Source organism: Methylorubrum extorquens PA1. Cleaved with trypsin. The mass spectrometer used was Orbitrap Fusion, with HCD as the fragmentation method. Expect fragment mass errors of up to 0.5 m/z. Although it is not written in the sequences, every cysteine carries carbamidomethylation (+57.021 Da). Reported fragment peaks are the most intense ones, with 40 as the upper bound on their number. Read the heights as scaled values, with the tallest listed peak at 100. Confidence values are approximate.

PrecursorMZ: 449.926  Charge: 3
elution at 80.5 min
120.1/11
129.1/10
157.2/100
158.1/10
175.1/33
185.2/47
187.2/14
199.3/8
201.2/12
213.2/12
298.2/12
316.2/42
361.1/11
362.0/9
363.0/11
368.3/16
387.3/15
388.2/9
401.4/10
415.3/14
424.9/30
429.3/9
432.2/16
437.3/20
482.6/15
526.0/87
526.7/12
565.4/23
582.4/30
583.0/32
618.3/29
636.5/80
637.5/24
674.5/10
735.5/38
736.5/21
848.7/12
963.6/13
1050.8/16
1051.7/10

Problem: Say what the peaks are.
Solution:
| m/z | ion |
|---|---|
| 175.1 | y1+ +R |
| 437.3 | y3+ +FD |
| 565.4 | y4+ +K |
| 636.5 | y5+ +A |
| 735.5 | y6+ +V |
| 368.3 | y6++ |
| 424.9 | y7++ +L |
| 963.6 | y8+ +D |
| 482.6 | y8++ |
| 1050.8 | y9+ +S |
| 526.0 | y9++ |
| 582.4 | y10++ +I |
| 185.2 | b2+ +LA |
| 157.2 | y1-H2O+ or a2+ |
| 298.2 | b3+ or b6-H2O++ |
| 120.1 | immonium F |
| 637.5 | y5+ iso1 |
| 736.5 | y6+ iso1 |
| 1051.7 | y9+ iso1 |

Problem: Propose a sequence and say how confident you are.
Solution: LAISDLVAKFDR (0.99)

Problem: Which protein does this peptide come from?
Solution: Chemotaxis protein CheA (KEC54_08825, A0AAX3WJD4), residues 881 to 892 (shared; other genes: 1).

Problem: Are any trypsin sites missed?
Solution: Count: 1. Location: after K9.

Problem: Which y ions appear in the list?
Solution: y1, y3, y4, y5, y6, y7, y8, y9 and y10.